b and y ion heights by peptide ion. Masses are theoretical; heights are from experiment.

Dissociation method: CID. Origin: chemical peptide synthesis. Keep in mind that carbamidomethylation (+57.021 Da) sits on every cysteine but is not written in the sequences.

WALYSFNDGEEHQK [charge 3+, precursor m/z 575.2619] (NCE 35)
(206.62,1) y3++
(258.12,13) b2
(271.14,1) y4++
(275.17,2) y2
(364.17,6) y6++
(371.21,6) b3
(412.23,1) y3
(421.69,2) y7++
(478.71,5) y8++
(534.27,2) b4
(541.27,3) y4
(552.24,15) y9++
(595.76,18) y10++
(621.30,1) b5
(670.32,1) y5
(677.29,47) y11++
(725.31,4) b12++
(727.34,3) y6
(733.83,100) y12++
(768.37,1) b6
(769.35,29) y13++
(789.34,3) b13++
(842.36,1) y7
(882.41,1) b7
(956.41,1) y8
(997.44,1) b8
(1103.48,1) y9
(1190.51,1) y10
(1353.57,1) y11
(1449.61,1) b12

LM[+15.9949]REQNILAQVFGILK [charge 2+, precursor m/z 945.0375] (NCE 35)
(373.28,12) y3
(417.23,9) b3
(430.30,36) y4
(438.27,3) y8++
(507.77,4) b8++
(543.29,18) b9++
(546.27,7) b4
(551.36,6) y10++
(577.37,71) y5
(607.32,22) b10++
(608.38,5) y11++
(656.86,39) b11++
(672.41,10) y12++
(674.33,19) b5
(676.44,51) y6
(730.39,15) b12++
(758.90,100) b13++
(788.37,25) b6
(804.50,40) y7
(814.98,28) y14++
(815.44,63) b14++
(875.53,65) y8
(888.50,27) y15++
(901.46,72) b7
(988.62,62) y9
(1014.54,62) b8
(1085.58,54) b9
(1101.70,18) y10
(1213.64,54) b10
(1215.75,14) y11
(1312.70,83) b11
(1343.80,19) y12
(1459.77,45) b12
(1472.85,11) y13
(1516.79,23) b13
(1628.95,5) y14
(1629.88,72) b14
(1742.96,22) b15

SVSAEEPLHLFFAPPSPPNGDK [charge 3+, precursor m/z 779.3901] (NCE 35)
(262.14,1) y2
(274.14,1) b3
(314.16,1) y6++
(319.16,1) y3
(345.18,1) b4
(406.20,2) y8++
(433.20,1) y4
(454.73,100) y9++
(474.22,2) b5
(475.73,1) b9++
(490.25,11) y10++
(530.26,1) y5
(532.27,1) b10++
(563.78,5) y11++
(603.26,2) b6
(627.31,43) y6
(637.31,2) y12++
(679.34,14) b12++
(693.86,1) y13++
(700.31,1) b7
(714.86,79) b13++
(762.39,8) y14++
(763.39,16) b14++
(811.39,17) y8
(813.40,2) b8
(818.93,1) y15++
(867.45,14) y16++
(908.45,91) y9
(931.98,14) y17++
(950.46,1) b9
(979.48,12) y10
(1009.50,1) b19++
(1038.02,1) b20++
(1063.54,1) b10
(1125.07,1) y21++
(1126.55,8) y11
(1210.61,5) b11
(1273.62,1) y12
(1357.68,7) b12
(1386.71,1) y13
(1428.72,31) b13
(1523.76,1) y14
(1525.77,1) b14
(1709.85,1) b16

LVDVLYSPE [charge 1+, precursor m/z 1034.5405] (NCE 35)
(328.19,3) b3
(332.15,1) y3
(427.26,3) b4
(495.21,3) y4
(540.34,8) b5
(608.29,3) y5
(703.40,27) b6
(707.36,2) y6
(790.43,100) b7
(822.39,1) y7
(887.49,2) b8
(921.46,1) y8

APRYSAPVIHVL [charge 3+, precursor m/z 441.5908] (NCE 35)
(132.10,1) y1
(163.10,1) b3++
(169.10,1) b2
(231.17,1) y2
(241.16,1) y4++
(244.63,1) b4++
(288.15,1) b5++
(290.69,1) y5++
(323.67,23) b6++
(325.20,1) b3
(339.22,100) y6++
(368.23,1) y3
(372.20,7) b7++
(374.74,2) y7++
(418.26,1) y8++
(421.73,8) b8++
(478.27,1) b9++
(481.31,6) y4
(488.26,1) b4
(546.80,2) b10++
(575.29,3) b5
(577.84,1) y10++
(580.38,5) y5
(596.34,3) b11++
(626.36,1) y11++
(646.33,36) b6
(677.43,18) y6
(748.47,1) y7
(835.50,1) y8
(842.45,1) b8
(955.54,1) b9

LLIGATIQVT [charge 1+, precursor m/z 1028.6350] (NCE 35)
(340.26,1) b3
(347.19,1) y3
(397.28,1) b4
(460.28,1) y4
(468.32,3) b5
(561.32,2) y5
(569.37,15) b6
(632.36,1) y6
(682.45,19) b7
(689.38,4) y7
(802.47,8) y8
(810.51,27) b8
(909.58,100) b9
(915.55,1) y9

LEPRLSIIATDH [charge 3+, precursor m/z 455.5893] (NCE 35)
(156.08,1) y1
(222.10,1) y4++
(243.13,19) b2
(271.10,1) y2
(278.64,4) y5++
(305.19,1) b5++
(335.18,1) y6++
(340.19,1) b3
(348.71,1) b6++
(372.15,3) y3
(378.70,1) y7++
(405.25,5) b7++
(435.24,1) y8++
(443.19,11) y4
(461.79,1) b8++
(496.29,1) b4
(497.31,1) b9++
(513.29,1) y9++
(547.83,1) b10++
(556.27,5) y5
(561.82,100) y10++
(605.35,1) b11++
(609.37,1) b5
(626.34,2) y11++
(669.36,1) y6
(696.40,1) b6
(756.39,1) y7
(809.49,4) b7
(869.47,1) y8
(922.57,1) b8

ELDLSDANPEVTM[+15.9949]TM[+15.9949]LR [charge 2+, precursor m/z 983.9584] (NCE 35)
(288.20,1) y2
(358.16,1) b3
(435.24,1) y3
(471.24,1) b4
(536.29,3) y4
(555.27,1) y9++
(558.28,1) b5
(612.29,1) y10++
(647.81,1) y11++
(673.30,2) b6
(683.32,7) y5
(705.32,1) y12++
(744.34,6) b7
(748.84,1) y13++
(784.37,42) y6
(805.38,4) y14++
(858.38,18) b8
(862.90,2) y15++
(883.44,9) y7
(919.44,2) y16++
(955.44,2) b9
(1012.48,3) y8
(1084.48,3) b10
(1109.53,100) y9
(1183.55,13) b11
(1223.58,26) y10
(1284.60,2) b12
(1294.61,7) y11
(1409.64,7) y12
(1431.63,2) b13
(1496.67,7) y13
(1532.68,1) b14
(1609.76,1) y14
(1679.71,1) b15
(1724.78,1) y15
(1792.80,1) b16
(1837.87,1) y16